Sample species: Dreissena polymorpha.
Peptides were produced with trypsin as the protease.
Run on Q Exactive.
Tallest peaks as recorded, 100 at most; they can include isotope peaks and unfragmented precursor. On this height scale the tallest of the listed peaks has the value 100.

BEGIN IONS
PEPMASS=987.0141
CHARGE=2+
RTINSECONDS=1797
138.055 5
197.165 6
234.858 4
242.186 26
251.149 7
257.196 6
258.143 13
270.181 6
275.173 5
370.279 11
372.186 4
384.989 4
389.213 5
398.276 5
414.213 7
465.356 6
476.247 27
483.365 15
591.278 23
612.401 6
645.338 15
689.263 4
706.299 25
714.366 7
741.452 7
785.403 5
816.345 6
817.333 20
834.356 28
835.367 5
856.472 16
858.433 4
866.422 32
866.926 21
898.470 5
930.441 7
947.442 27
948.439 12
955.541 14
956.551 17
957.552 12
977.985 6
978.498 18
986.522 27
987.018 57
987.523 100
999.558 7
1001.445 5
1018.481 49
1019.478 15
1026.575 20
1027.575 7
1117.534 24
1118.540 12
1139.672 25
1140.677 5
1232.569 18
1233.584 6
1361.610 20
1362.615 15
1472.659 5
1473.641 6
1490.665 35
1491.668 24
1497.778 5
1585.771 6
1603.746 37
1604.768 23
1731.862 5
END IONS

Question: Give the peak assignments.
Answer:
- y2 +QK, 275.173
- y3 +N, 389.213
- y4 +S, 476.247
- y5 +D, 591.278
- y6 +D, 706.299
- y7 +Q, 834.356
- y8 +I, 947.442
- y9 +A, 1018.481
- y10 +V, 1117.534
- y11 +D, 1232.569
- y12 +E, 1361.610
- y13 +E, 1490.665
- y14 +L, 1603.746
- y15 +K, 1731.862
- y15++, 866.422
- b2 +IK, 242.186
- b3 +K, 370.279
- b4 +L, 483.365
- b5 +E, 612.401
- b6 +E, 741.452
- b7 +D, 856.472
- b8 +V, 955.541
- b9 +A, 1026.575
- b10 +I, 1139.672
- b13 +QDD, 1497.778
- y2-NH3, 258.143
- y3-NH3, 372.186
- y6-NH3, 689.263
- y7-H2O, 816.345
- y7-NH3, 817.333
- y9-NH3, 1001.445
- y13-H2O, 1472.659
- y13-NH3, 1473.641
- b4-H2O, 465.356
- precursor-NH3++, 978.498
- precursor++, 987.018
- internal KK, 257.196
- y7 isotope, 835.367
- y15++ isotope, 866.926
- y8 isotope, 948.439
- b8 isotope, 956.551
- b8 2nd isotope, 957.552
- precursor++ isotope, 987.523
- y9 isotope, 1019.478
- b9 isotope, 1027.575
- y10 isotope, 1118.540
- b10 isotope, 1140.677
- y12 isotope, 1362.615
- y13 isotope, 1491.668

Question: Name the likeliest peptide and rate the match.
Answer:
- IKKLEEDVAIQDDSNQK (confidence 0.99)

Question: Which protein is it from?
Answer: Myosin motor domain-containing protein (DPMN_026642, A0A9D4RDQ0), residues 873 to 889.

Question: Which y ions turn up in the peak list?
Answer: y2, y3, y4, y5, y6, y7, y8, y9, y10, y11, y12, y13, y14 and y15.

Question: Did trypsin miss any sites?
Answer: Count: 2. Location: after K2 and K3.